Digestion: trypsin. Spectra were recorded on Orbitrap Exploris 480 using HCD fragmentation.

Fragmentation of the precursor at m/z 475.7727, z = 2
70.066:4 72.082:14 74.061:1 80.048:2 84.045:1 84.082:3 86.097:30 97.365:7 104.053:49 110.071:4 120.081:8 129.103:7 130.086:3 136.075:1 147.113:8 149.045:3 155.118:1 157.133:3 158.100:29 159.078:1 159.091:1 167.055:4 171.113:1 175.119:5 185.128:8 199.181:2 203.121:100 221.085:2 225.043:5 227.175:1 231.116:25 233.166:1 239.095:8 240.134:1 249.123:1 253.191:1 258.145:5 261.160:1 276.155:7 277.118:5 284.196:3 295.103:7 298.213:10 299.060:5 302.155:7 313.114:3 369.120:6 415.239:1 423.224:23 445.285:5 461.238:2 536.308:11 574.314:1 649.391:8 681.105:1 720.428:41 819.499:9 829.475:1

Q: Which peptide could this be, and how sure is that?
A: MVALIFEK
Chance of being right: 99%

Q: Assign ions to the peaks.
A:
72.082  Imm-V
84.045  Imm-E-H2O
84.082  Imm-K-NH3
86.097  Imm-L/I
104.053  Imm-M
120.081  Imm-F
129.103  y1-H2O
130.086  y1-NH3
147.113  y1
157.133  int. AL-CO
171.113  int. VA
185.128  int. AL
199.181  int. LI-CO
203.121  a2
227.175  int. LI
231.116  b2
233.166  int. IF-CO
249.123  int. FE-CO
258.145  y2-H2O
261.160  int. IF
276.155  y2
277.118  int. FE
284.196  int. VAL
298.213  int. ALI
302.155  b3
415.239  b4
423.224  y3
536.308  y4
649.391  y5
720.428  y6
819.499  y7